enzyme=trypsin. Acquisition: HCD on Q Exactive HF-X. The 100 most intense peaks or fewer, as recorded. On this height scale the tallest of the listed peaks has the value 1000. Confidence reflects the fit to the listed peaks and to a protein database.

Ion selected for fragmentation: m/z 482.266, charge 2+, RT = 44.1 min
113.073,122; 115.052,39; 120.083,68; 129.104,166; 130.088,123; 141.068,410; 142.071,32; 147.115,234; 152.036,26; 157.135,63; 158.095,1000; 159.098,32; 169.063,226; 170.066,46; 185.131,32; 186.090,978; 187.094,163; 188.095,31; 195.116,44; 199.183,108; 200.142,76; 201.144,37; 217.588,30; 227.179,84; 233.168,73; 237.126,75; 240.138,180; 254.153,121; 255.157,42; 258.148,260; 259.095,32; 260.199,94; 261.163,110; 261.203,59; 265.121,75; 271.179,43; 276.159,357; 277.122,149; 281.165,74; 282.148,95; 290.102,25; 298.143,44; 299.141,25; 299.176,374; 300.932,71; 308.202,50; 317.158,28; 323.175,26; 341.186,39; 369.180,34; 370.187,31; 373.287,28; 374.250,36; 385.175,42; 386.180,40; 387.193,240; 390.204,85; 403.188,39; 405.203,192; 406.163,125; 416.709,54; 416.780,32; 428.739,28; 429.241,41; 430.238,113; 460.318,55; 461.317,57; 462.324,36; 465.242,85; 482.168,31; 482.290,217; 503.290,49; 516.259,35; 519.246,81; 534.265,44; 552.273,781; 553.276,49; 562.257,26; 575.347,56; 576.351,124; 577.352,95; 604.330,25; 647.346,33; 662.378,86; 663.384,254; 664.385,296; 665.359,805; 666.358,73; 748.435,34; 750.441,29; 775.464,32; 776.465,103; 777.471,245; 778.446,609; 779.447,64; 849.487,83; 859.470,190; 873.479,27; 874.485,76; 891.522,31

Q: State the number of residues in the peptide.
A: Its length is 8 residues.

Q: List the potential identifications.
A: NALIFEEK (high)

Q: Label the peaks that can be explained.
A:
- a2, 158.095
- b2, 186.090
- y5, 665.359
- y4, 552.273
- y6, 778.446
- b3, 299.176
- y2, 276.159
- y2-H2O, 258.148
- y3-H2O, 387.193
- y1, 147.115
- b2-NH3, 169.063
- y3, 405.203
- y1-H2O, 129.104
- b2 iso1, 187.094
- internal FE, 277.122
- y1-NH3, 130.088
- internal IF, 261.163
- internal LI-CO, 199.183
- b3-NH3, 282.148
- internal LI, 227.179
- y7, 849.487
- b3-H2O, 281.165
- internal IF-CO, 233.168
- y5 iso1, 666.358
- imm. F, 120.083
- y6 iso1, 779.447
- internal AL-CO, 157.135
- y4 iso1, 553.276
- internal LIFE, 503.290
- b2-NH3 iso1, 170.066
- y4-H2O, 534.265
- a3, 271.179
- internal LIF, 374.250
- y5-H2O, 647.346
- internal EE, 259.095
- a2 iso1, 159.098
- internal AL, 185.131
- b2 iso2, 188.095
Apparently also in the isolation window: ANLSDSLLK, 2+, precursor 480.78. Ions: y2 260.199, y3 373.287, y4 460.318, y5 575.347, y6 662.378, y7 775.464